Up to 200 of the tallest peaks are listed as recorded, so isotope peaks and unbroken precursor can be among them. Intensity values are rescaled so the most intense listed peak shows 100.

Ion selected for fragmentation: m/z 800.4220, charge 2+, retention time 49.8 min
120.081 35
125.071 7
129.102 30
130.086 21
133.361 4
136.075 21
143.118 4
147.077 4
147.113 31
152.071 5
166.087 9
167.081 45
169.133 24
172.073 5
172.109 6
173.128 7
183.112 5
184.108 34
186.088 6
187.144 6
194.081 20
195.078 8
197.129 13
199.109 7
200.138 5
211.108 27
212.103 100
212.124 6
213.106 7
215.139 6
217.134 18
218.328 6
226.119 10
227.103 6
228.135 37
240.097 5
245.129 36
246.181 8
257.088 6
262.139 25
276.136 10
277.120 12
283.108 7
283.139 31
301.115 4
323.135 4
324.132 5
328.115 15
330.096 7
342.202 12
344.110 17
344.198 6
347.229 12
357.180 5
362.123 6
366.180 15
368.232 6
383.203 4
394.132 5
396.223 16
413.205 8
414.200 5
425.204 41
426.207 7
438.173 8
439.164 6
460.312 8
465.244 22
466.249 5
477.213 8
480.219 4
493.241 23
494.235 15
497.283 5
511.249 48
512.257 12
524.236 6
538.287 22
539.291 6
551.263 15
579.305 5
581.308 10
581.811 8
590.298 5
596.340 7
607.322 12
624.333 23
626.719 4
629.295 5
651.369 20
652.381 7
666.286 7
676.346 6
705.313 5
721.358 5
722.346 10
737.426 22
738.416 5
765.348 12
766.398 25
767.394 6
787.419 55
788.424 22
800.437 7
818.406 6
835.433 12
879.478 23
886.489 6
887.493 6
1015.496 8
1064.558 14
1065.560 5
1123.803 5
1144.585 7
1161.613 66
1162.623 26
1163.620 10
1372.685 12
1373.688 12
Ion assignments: y1 147.113; y2 262.139; y3 425.204; y4 538.287; y5 651.369; y6 766.398; y7 879.478; y9 1064.558; y10 1161.613; y10++ 581.308; b2 228.135; b7 721.358; y1-H2O 129.102; y1-NH3 130.086; y10-NH3 1144.585; b2-NH3 211.108; a2 200.138; internal PGQ 283.139; internal LDI 342.202; internal PGQL 396.223; internal GQLD 414.200; internal PNPGQ 494.235; internal PGQLD 511.249; internal PNPGQL 607.322; internal PGQLDI 624.333; imm. Y 136.075; y3 isotope 426.207; internal PGQLD isotope 512.257; y4 isotope 539.291; y10++ isotope 581.811; y9 isotope 1065.560; y10 isotope 1162.623; y10 2nd isotope 1163.620
Proposed sequence: VQPNPGQLDIIYDK, 0.99
PTMs: none; Formula: C72H114N18O23; Matched intensity: 40%; Bond coverage: 10 of 13; Neutral mass: 1598.829 Da; Order taken from the database: V1-Q2, P3-N4, G6-Q7

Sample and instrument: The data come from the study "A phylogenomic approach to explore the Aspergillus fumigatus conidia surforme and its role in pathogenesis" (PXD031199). Sample details: material: conidial surface peptides (trypsin shaving); medium: potato dextrose agar. Proteins were cut into peptides with trypsin. Which instrument? Q Exactive HF.